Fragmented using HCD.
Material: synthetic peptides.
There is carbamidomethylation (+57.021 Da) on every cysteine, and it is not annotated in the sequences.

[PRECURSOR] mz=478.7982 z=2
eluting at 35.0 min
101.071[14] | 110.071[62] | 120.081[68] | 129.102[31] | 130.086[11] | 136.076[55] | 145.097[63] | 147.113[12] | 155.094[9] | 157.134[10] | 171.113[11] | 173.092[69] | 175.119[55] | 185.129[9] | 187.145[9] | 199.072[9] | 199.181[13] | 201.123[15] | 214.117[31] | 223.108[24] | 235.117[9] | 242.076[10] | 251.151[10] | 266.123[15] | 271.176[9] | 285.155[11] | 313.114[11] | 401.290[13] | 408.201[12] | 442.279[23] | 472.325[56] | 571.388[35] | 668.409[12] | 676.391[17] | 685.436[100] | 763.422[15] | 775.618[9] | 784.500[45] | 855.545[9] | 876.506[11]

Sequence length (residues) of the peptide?
9 residues.

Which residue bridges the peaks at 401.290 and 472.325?
A gap of 71.035 fits alanine (A), residue mass 71.037.

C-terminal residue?
Arginine, R.

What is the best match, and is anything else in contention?
TAVNVALIR (99%)

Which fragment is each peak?
145.097 a2, 157.134 int. AL-28, 171.113 int. AV, 173.092 b2, 175.119 y1, 185.129 int. AL, 214.117 int. VN, 271.176 y2-17, 285.155 int. AVN, 401.290 y3, 472.325 y4, 571.388 y5, 668.409 y6-17, 685.436 y6, 784.500 y7, 855.545 y8

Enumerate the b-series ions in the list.
b2.

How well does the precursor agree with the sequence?
From the calculated m/z, 478.7980, an error of +0.4 ppm follows.

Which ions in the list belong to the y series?
y1, y3, y4, y5, y6, y7 and y8.